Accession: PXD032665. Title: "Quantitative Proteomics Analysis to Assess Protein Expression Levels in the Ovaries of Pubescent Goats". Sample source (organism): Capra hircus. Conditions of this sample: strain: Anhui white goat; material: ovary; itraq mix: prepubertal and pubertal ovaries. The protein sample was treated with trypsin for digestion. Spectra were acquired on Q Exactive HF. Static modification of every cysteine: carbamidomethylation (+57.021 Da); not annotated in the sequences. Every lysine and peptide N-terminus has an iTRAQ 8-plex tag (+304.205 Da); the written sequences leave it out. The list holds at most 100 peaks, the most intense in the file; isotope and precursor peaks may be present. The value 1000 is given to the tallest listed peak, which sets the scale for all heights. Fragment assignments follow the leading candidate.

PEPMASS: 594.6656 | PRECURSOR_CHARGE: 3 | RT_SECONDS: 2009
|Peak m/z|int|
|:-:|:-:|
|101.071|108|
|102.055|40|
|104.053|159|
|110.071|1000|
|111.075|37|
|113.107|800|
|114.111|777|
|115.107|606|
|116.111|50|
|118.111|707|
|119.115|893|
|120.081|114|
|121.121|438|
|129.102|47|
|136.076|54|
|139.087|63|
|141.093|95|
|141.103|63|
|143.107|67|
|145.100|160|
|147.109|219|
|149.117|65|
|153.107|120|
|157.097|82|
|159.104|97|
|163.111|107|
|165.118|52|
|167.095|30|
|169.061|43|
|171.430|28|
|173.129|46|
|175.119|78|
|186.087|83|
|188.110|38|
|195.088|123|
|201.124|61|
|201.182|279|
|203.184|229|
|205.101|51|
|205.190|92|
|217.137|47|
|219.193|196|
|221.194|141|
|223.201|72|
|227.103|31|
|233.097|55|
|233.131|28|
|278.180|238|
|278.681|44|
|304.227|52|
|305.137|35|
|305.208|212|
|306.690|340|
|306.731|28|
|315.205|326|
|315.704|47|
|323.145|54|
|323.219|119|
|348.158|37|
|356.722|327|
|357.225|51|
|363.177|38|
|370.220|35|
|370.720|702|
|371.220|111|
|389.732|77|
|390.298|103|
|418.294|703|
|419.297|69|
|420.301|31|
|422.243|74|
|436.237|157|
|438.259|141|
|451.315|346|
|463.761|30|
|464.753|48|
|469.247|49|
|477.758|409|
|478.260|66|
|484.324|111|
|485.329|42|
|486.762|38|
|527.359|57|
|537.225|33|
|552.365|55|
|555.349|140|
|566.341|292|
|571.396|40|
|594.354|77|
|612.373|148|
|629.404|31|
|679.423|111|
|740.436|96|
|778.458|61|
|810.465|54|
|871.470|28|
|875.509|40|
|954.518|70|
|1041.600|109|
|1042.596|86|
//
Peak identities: 101.071 [immonium Q] | 104.053 [immonium M] | 110.071 [immonium H] | 111.075 [immonium H iso1] | 113.107 [reporter ion] | 114.111 [reporter ion] | 115.107 [reporter ion] | 116.111 [reporter ion] | 118.111 [reporter ion] | 119.115 [reporter ion] | 121.121 [reporter ion] | 186.087 [int GQ] | 195.088 [int HG] | 278.180 [b2++] | 278.681 [b2++ iso1] | 305.208 [intact tag] | 306.690 [b3++] | 323.145 [int HGQ] | 370.720 [b4++] | 371.220 [b4++ iso1] | 390.298 [a1] | 418.294 [b1] | 419.297 [b1 iso1] | 420.301 [b1 iso2] | 436.237 [b5++] | 451.315 [y1] | 477.758 [b6-H2O++] | 478.260 [b6-H2O++ iso1] | 486.762 [b6++] | 527.359 [a2] | 555.349 [b2] | 566.341 [y2] | 612.373 [b3] | 679.423 [y3] | 740.436 [b4] | 810.465 [y4] | 871.470 [b5]
Likeliest peptide: IHGQMTMIDK
Posterior probability: 99%
Runners-up: nothing close
Modified residues: only the fixed ones
Calculated mass: 1780.9789 Da
Precursor error: -2.2 ppm
Share of listed intensity explained: 66%
Backbone bonds with an ion: 9 of 9
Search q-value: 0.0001
Stretches of unproven order: none